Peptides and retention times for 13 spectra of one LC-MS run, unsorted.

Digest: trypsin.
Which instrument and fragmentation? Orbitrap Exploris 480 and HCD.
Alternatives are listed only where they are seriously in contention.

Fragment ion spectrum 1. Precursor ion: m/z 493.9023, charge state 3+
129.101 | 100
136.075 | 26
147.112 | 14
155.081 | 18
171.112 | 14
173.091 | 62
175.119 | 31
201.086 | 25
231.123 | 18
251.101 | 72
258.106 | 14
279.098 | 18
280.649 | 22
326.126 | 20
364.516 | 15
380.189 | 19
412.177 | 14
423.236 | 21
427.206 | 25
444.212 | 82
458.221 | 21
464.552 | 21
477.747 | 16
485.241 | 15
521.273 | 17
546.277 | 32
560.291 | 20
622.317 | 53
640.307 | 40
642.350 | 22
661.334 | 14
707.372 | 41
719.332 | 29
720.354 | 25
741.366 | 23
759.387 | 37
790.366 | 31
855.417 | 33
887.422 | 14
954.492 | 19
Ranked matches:
- AEGMHVGHTHTFR	very strong, 99%
Fragment annotation: 173.091 is a2; 640.307 is y11++; 855.417 is y7; 546.277 is y9++; 175.119 is y1; 427.206 is y11+++; 201.086 is b2; 280.649 is y4++; 423.236 is y3; 326.126 is int. GMH; 560.291 is y4; 954.492 is y8; 477.747 is y8++; 661.334 is y5; 258.106 is b3
Eluted at 13.5 min

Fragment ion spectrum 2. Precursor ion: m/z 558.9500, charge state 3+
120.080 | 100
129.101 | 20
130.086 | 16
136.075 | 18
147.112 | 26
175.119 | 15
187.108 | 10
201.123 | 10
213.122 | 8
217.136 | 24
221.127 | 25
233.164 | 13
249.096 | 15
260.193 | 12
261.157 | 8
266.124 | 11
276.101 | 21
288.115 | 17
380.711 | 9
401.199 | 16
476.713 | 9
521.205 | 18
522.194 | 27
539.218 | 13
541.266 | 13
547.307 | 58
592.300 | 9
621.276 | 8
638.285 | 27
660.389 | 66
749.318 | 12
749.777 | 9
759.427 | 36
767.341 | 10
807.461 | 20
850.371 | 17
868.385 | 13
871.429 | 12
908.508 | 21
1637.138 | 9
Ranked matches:
- QHSADVETFISEAIK	very strong, 99%
Fragment annotation: 120.080 is imm(F); 660.389 is y6; 547.307 is y5; 522.194 is b5-NH3; 638.285 is b6; 147.112 is y1; 908.508 is y8; 807.461 is y7; 129.101 is y1-H2O; 521.205 is b5-H2O; 850.371 is b8-H2O; 288.115 is int. SEA; 401.199 is int. ISEA; 130.086 is y1-NH3; 249.096 is b2-NH3; 539.218 is b5; 868.385 is b8; 233.164 is int. FI-CO; 260.193 is y2; 749.318 is b7-H2O; 266.124 is b2; 767.341 is b7; 201.123 is int. IS; 261.157 is int. FI
Eluted at 43.7 min

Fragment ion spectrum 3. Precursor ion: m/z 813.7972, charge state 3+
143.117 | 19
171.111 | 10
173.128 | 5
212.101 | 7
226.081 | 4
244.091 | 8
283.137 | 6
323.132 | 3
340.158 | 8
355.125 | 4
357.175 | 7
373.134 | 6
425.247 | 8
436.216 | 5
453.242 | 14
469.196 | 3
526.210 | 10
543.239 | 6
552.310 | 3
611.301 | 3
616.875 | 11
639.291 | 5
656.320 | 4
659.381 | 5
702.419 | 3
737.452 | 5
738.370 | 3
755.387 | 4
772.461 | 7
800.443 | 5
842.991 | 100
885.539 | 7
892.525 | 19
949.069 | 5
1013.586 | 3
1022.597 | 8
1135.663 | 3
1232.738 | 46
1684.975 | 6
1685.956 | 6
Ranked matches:
- GIENELVPNAGLPLHLINVTGLR	very strong, 99%
Fragment annotation: 842.991 is y16++; 1232.738 is y11; 892.525 is y17++; 143.117 is a2; 453.242 is int. PNAGL; 616.875 is y11++; 171.111 is b2; 526.210 is b5-NH3; 340.158 is int. PNAG; 244.091 is int. EN; 1022.597 is y9; 357.175 is int. IEN; 212.101 is int. PN; 885.539 is y8; 772.461 is y7; 543.239 is b5; 373.134 is int. ENE; 1684.975 is y16; 283.137 is int. PNA; 639.291 is b6-NH3; 659.381 is y6; 949.069 is y18++; 226.081 is int. EN-H2O; 355.125 is int. ENE-H2O; 755.387 is b7; 656.320 is b6; 1013.586 is y19++
Eluted at 53.6 min

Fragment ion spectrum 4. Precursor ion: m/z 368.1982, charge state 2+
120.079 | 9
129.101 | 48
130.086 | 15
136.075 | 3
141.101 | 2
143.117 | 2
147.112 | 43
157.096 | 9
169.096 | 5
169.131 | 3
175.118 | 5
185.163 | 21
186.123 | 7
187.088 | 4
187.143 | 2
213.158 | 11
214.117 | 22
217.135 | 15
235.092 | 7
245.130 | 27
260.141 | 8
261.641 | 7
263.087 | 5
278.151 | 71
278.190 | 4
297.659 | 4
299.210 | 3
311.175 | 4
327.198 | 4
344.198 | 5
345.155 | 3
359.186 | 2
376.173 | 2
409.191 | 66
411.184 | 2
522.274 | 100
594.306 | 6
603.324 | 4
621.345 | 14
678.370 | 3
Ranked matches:
- GGVIMMK	very strong, 99%
Fragment annotation: 522.274 is y4; 278.151 is y2; 409.191 is y3; 129.101 is y1-H2O; 147.112 is y1; 245.130 is int. IM; 214.117 is b3; 185.163 is int. VI-CO; 130.086 is y1-NH3; 217.135 is int. IM-CO; 621.345 is y5; 213.158 is int. VI; 157.096 is int. GV; 260.141 is y2-H2O; 186.123 is a3; 261.641 is y4++; 235.092 is int. MM-CO; 344.198 is int. VIM; 263.087 is int. MM; 327.198 is b4; 311.175 is y5++; 678.370 is y6; 376.173 is int. IMM; 359.186 is prec-H2O++
Eluted at 21.3 min

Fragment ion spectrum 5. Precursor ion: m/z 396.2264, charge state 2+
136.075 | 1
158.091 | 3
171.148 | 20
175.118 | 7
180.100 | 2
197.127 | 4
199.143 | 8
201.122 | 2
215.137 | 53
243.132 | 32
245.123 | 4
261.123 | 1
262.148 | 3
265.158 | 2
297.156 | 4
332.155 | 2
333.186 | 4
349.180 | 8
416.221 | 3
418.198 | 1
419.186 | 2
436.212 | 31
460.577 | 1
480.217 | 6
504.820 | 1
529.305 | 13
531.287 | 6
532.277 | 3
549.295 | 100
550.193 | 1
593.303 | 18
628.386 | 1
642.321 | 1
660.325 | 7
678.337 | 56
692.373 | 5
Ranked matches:
- VVLM[+15.9949]ASR	very strong, 99%
Fragment annotation: 171.148 is a2; 593.303 is y5; 529.305 is y5-CH4SO; 199.143 is b2; 175.118 is y1; 480.217 is y4; 692.373 is y6; 333.186 is y3; 245.123 is y2-NH3; 297.156 is y5++; 262.148 is y2; 158.091 is y1-NH3; 416.221 is y4-CH4SO; 265.158 is y5-CH4SO++
Eluted at 14.4 min

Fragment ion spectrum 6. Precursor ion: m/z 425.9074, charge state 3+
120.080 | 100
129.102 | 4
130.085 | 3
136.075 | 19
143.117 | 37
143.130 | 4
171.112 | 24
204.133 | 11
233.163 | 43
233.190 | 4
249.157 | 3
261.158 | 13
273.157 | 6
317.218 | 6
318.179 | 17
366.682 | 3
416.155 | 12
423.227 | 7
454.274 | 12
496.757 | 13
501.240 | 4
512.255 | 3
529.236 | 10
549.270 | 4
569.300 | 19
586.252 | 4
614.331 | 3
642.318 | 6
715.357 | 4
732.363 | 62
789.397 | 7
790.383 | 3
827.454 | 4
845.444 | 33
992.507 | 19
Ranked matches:
- IGLFLYDHLGK	very strong, 99%
Fragment annotation: 120.080 is imm(F); 732.363 is y6; 233.163 is int. LF-CO; 143.117 is a2; 845.444 is y7; 171.112 is b2; 569.300 is y5; 136.075 is imm(Y); 992.507 is y8; 318.179 is int. GLF; 496.757 is y8++; 261.158 is int. LF; 454.274 is y4; 416.155 is int. YDH; 204.133 is y2; 529.236 is int. LYDH; 423.227 is y7++; 317.218 is y3; 129.102 is y1-H2O; 366.682 is y6++; 130.085 is y1-NH3
Eluted at 42.1 min

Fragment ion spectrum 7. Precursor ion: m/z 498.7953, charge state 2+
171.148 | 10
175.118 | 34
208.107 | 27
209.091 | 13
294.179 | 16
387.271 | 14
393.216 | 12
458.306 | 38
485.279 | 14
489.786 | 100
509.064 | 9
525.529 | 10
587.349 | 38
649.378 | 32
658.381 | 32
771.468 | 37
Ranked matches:
- QPLAEAVLR	very strong, 99%
Fragment annotation: 489.786 is prec-H2O++; 458.306 is y4; 587.349 is y5; 771.468 is y7; 175.118 is y1; 658.381 is y6; 208.107 is b2-H2O; 294.179 is y5++; 387.271 is y3; 209.091 is b2-NH3; 393.216 is b4-NH3
Eluted at 30.0 min

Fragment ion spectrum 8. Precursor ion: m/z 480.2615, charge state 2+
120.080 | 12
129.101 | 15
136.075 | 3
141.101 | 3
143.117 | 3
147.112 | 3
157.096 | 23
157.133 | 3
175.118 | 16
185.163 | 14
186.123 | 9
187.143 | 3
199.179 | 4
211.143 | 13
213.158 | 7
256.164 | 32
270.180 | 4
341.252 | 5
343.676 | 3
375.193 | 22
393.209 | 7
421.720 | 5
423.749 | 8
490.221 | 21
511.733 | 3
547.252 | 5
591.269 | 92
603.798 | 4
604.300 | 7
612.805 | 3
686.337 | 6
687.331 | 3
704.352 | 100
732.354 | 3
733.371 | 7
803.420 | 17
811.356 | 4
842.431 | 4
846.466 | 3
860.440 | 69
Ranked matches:
- VGVLTDAER	very strong, 99%
Fragment annotation: 704.352 is y6; 591.269 is y5; 860.440 is y8; 256.164 is b3; 157.096 is b2; 375.193 is y3; 490.221 is y4; 803.420 is y7; 175.118 is y1; 129.101 is a2; 185.163 is int. VL-CO; 213.158 is int. VL; 393.209 is y7-H2O++; 686.337 is y6-H2O; 421.720 is y8-H2O++; 842.431 is y8-H2O; 270.180 is int. GVL; 343.676 is y6-H2O++; 687.331 is y6-NH3
Eluted at 20.7 min

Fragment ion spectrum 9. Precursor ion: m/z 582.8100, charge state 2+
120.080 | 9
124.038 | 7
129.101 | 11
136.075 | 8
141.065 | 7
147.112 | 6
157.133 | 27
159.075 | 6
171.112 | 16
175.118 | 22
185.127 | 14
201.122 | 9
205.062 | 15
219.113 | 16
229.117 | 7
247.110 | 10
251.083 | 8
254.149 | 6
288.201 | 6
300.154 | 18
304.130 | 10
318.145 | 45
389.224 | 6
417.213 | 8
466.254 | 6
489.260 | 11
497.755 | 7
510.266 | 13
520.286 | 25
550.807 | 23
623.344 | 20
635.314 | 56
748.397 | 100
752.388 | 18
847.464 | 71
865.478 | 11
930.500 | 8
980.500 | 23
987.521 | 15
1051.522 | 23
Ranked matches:
- LGM[+15.9949]VLDMTLR	very strong, 99%
Fragment annotation: 748.397 is y6; 847.464 is y7; 635.314 is y5; 318.145 is b3; 520.286 is y4; 1051.522 is y9; 550.807 is prec-CH4SO++; 175.118 is y1; 171.112 is b2; 219.113 is int. M[+15.9949]V-CO; 205.062 is int. GM[+15.9949]; 987.521 is y9-CH4SO; 304.130 is int. GM[+15.9949]V; 247.110 is int. M[+15.9949]V; 201.122 is int. LD-CO; 930.500 is y8-CH4SO; 417.213 is b4; 497.755 is y8++; 229.117 is int. LD; 288.201 is y2; 254.149 is b3-CH4SO
Eluted at 38.8 min

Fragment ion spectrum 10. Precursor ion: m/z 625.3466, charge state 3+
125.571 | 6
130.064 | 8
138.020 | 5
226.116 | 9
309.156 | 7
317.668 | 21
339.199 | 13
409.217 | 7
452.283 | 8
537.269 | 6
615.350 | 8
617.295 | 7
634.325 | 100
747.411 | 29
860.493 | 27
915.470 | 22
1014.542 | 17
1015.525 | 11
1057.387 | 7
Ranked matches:
- LPQIYWNVLLPQAYR	very strong, 99%
Fragment annotation: 634.325 is y5; 747.411 is y6; 860.493 is y7; 915.470 is b7; 317.668 is y5++; 1014.542 is b8; 339.199 is b3; 226.116 is int. PQ; 615.350 is b5; 452.283 is b4; 617.295 is y5-NH3; 309.156 is y5-NH3++; 409.217 is y3; 537.269 is y4
Eluted at 55.6 min

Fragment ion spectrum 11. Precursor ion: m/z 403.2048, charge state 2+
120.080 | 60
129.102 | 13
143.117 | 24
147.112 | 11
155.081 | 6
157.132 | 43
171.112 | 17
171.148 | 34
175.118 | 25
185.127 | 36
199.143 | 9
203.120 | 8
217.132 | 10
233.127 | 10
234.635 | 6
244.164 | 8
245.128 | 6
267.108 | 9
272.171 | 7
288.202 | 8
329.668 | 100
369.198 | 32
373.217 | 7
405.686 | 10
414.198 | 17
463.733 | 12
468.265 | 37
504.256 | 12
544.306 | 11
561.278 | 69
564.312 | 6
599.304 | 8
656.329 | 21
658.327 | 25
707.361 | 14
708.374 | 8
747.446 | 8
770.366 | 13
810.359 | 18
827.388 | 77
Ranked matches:
- FPGMTPR	very strong, 99%
Fragment annotation: 329.668 is y6++; 561.278 is y5; 120.080 is imm(F); 175.118 is y1; 658.327 is y6; 504.256 is y4; 217.132 is a2; 373.217 is y3; 272.171 is y2; 245.128 is b2
Eluted at 22.8 min

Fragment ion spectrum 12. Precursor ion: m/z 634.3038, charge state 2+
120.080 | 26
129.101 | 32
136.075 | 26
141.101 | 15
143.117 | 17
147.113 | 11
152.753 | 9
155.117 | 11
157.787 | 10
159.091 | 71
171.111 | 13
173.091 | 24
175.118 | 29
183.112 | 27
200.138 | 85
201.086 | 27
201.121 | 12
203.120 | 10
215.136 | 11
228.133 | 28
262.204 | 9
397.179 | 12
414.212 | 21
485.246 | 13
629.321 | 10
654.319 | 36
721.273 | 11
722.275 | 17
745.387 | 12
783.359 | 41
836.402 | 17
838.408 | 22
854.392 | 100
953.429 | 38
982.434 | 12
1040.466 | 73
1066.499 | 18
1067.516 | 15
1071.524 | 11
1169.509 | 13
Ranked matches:
- NLWAEGTSSFR	strong, 90%
Fragment annotation: 854.392 is y8; 200.138 is a2; 1040.466 is y9; 159.091 is imm(W); 783.359 is y7; 654.319 is y6; 175.118 is y1; 228.133 is b2; 201.086 is int. AE; 120.080 is imm(F); 173.091 is int. AE-CO; 414.212 is b3; 485.246 is b4
Eluted at 35.9 min

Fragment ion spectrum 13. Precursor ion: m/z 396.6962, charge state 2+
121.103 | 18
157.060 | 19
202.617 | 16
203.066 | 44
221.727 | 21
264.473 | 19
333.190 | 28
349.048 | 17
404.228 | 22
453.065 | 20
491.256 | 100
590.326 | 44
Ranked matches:
- SDVSAGTR	very strong, 99%
Fragment annotation: 491.256 is y5; 203.066 is b2; 590.326 is y6; 333.190 is y3; 404.228 is y4; 202.617 is y4++
Eluted at 8.3 min